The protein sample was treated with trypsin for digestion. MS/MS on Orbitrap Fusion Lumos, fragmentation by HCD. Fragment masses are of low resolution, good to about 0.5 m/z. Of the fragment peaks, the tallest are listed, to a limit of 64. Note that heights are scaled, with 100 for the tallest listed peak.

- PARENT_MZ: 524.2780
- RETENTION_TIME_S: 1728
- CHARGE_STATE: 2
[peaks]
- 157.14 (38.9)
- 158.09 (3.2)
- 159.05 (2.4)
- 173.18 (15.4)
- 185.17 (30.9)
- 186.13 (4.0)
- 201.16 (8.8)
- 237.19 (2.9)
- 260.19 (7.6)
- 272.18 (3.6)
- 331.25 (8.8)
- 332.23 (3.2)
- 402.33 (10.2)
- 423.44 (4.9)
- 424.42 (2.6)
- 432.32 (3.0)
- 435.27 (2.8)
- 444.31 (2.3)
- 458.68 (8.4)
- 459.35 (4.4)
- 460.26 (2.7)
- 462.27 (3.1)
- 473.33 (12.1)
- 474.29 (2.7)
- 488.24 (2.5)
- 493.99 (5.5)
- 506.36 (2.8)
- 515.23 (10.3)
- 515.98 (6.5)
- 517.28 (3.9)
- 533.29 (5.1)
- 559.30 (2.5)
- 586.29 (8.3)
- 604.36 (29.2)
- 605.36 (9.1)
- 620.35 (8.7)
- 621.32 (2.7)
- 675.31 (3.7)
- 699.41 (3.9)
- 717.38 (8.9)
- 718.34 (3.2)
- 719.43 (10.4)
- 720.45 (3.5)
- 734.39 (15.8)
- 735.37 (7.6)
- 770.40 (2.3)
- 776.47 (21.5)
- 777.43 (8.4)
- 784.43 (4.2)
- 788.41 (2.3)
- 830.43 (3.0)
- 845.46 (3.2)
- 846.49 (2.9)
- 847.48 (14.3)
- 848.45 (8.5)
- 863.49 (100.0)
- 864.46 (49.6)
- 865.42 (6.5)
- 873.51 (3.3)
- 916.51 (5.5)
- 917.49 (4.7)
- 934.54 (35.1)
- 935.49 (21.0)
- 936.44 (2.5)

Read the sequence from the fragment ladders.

The precursor, m/z 524.2780 with charge state 2+, has neutral mass 1046.541 Da.

y series | from C-terminus | start H2O + H+ (19.018):
y2 260.19: +241.17 = a mass that would fit K/Q + L/I
y3 331.25: +71.06 = A
y4 402.33: +71.08 = A
y5 473.33: +71.00 = A
y6 604.36: +131.03 = M
y7 719.43: +115.07 = D
y8 776.47: +57.04 = G
y9 863.49: +87.02 = S
y10 934.54: +71.05 = A
From the last y ion to the whole peptide (MH+): 113.01 = L/I

b ladder from the N-terminus, baseline proton = 1.007:
b2 185.17: +184.16 = a mass that would fit A + L/I, or P + S
b3 272.18: +87.01 = S
b5 444.31: +172.13 = a mass that would fit A + T, or D + G
b? 717.38: +273.07 = a mass that would fit S + W
b? 788.41: +71.03 = A
(MH+ - H2O) less the final b ion: 241.13 = a mass that would fit K/Q + L/I

Together the steps give LASGDMAAA(241.17 Da), with each open stretch written as its mass. L is written for L/I.

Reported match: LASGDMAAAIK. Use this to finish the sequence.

- IK: calculated 241.179, observed 241.17
Its calculated mass is 1046.543 Da, and the precursor gives 1046.541.

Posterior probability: 99%
Interpreted peaks: a2 157.14, b2 185.17, y5++ 237.19, y2 260.19, b3 272.18, y3 331.25, y4 402.33, y9++ 432.32, b5 444.31, y5 473.33, y5 M+1 474.29, prec-H2O++ 515.23, y6 604.36, y6 M+1 605.36, b8-H2O 699.41, b8 717.38, b8 M+1 718.34, y7 719.43, y7 M+1 720.45, b9-H2O 770.40, y8 776.47, y8 M+1 777.43, b9 788.41, y9-H2O 845.46, y9 863.49, y9 M+1 864.46, a10 873.51, y10-H2O 916.51, y10 934.54, y10 M+1 935.49